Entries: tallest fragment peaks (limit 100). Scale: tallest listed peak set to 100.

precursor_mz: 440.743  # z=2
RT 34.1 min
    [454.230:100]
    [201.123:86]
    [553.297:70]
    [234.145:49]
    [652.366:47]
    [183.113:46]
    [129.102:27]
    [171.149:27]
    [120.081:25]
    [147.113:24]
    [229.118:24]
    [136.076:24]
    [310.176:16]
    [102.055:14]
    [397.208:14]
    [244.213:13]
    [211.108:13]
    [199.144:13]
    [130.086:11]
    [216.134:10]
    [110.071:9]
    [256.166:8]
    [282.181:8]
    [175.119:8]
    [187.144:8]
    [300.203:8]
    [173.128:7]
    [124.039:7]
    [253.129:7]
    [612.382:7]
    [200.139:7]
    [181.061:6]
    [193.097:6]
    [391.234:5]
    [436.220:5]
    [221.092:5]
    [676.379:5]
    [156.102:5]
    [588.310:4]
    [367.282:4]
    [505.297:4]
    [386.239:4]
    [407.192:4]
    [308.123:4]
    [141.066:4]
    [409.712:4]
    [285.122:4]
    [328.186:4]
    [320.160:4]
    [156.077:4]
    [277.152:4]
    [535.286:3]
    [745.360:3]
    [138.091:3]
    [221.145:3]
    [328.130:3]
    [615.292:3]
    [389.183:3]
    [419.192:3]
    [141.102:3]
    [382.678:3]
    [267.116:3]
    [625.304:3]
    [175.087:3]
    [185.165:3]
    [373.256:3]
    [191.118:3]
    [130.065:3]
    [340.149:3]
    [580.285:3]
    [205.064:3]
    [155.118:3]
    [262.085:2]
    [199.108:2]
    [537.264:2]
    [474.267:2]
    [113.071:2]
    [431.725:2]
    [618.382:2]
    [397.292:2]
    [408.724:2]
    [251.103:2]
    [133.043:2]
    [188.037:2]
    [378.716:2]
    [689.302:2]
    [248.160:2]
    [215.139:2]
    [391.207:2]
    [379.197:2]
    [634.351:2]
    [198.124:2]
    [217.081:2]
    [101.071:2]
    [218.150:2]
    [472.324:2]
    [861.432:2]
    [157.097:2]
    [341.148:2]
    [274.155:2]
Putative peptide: EVVVGYSK [near certain, 99%]
Formula: C40H65N9O13; Share of listed intensity explained: 66%; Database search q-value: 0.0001; Neutral mass: 879.471 Da; Residues the ladder does not order: E1-V2
Fragment ions:
a1 102.055
y1-H2O 129.102
y1-NH3 130.086
imm. Y 136.076
y1 147.113
int VG 157.097
int VV-CO 171.149
int GY-CO 193.097
int VV 199.144
a2 201.123
b2-H2O 211.108
y2-H2O 216.134
int GY 221.092
b2 229.118
y2 234.145
int YS 251.103
int VVG 256.166
y5^2 277.152
int GYS 308.123
b3-H2O 310.176
int VGY 320.160
b3 328.186
y3-H2O 379.197
y3 397.208
int VGYS 407.192
y4-H2O 436.220
y4 454.230
y5-H2O 535.286
y5 553.297
y6-H2O 634.351
y6 652.366

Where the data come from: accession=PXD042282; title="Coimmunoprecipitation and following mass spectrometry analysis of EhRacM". Taxon: Entamoeba histolytica HM-1:IMSS. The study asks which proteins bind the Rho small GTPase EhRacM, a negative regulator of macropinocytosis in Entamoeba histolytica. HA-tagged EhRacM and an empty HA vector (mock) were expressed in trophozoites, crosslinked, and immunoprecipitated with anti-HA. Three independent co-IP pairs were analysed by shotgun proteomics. Experimental condition: strain: HM-1:IMSS; material: trophozoites; genotype: empty vector (pEhEx-HA mock); treatment: DSP crosslinking; medium: BIS medium; extract: anti-HA co-immunoprecipitation eluate. Cleaved with trypsin. The instrument used was Orbitrap Fusion Lumos.